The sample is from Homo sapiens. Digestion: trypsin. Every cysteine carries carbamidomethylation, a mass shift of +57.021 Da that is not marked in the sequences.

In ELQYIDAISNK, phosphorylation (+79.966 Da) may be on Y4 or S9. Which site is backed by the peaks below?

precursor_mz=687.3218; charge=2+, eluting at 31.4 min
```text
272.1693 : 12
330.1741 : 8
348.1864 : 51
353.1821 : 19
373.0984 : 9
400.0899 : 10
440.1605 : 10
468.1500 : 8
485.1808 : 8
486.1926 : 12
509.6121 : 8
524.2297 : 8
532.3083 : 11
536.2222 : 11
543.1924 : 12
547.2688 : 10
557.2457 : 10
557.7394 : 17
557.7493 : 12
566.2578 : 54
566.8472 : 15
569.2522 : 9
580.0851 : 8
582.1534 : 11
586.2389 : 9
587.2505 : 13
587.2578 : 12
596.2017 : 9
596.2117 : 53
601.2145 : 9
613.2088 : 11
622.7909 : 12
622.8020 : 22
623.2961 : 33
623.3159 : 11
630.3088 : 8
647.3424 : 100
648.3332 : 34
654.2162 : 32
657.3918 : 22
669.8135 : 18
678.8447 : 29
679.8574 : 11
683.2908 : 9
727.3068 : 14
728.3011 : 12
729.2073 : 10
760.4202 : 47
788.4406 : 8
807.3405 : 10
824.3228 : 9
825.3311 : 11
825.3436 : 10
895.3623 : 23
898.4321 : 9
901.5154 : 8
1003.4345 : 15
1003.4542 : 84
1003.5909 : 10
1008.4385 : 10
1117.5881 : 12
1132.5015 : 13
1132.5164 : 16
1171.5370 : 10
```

When tested against y3 at 348.1864, y5 at 532.3083 and y7 at 760.4202, the placement at Y4 holds and the placement at S9 does not. The site is Y4, that is, ELQY[Phospho]IDAISNK.

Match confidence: very high
What each peak is: 348.19 y3, 532.31 y5, 647.34 y6, 760.42 y7, 1003.45 y8, 566.26 y9++, 622.80 y10++, 727.31 b5, 330.17 y3-H2O, 630.31 y6-NH3, 557.25 y9-H2O++, 557.75 y9-NH3++, 353.18 b3-H2O, 596.21 b4-H2O, 824.32 b6-H2O, 895.36 b7-H2O, 1008.44 b8-H2O, 485.18 int(LQY[Phospho])